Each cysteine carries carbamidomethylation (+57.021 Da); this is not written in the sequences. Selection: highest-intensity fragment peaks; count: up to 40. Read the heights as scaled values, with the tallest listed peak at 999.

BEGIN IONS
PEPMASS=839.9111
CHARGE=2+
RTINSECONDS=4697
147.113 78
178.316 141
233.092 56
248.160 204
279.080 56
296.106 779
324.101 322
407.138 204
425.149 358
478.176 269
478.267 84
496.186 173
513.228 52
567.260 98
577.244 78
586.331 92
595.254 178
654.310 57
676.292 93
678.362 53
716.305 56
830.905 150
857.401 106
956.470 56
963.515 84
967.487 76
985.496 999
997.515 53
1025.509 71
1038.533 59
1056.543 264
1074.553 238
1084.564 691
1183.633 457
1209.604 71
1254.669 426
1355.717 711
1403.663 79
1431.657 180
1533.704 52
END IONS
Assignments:
985.496	y9
296.106	a2
1355.717	y13
1084.564	y10
1183.633	y11
1254.669	y12
425.149	b3
324.101	b2
478.176	b4-H2O
407.138	b3-H2O
248.160	y2
1431.657	b13
595.254	b5
496.186	b4
830.905	precursor-H2O²⁺
567.260	a5
676.292	y6
1403.663	a13
577.244	b5-H2O
147.113	y1
967.487	y9-H2O
678.362	y13²⁺
513.228	y5
Candidate: CYTAVVPLVYGGETK with a sodium ion in place of a proton (+21.982 Da); the site is not settled (0.90)
From protein: Immunoglobulin J chain (JCHAIN, P01591)
Location: 131-145
Precursor neutral mass: 1677.808 Da

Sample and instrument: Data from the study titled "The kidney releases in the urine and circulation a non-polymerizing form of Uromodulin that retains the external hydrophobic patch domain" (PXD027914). Sample species: Homo sapiens. Recorded for this sample: method: Orbitrap Fusion Lumos, trypsin digest, EThcD. Cleavage enzyme: trypsin. Fragmentation used: HCD.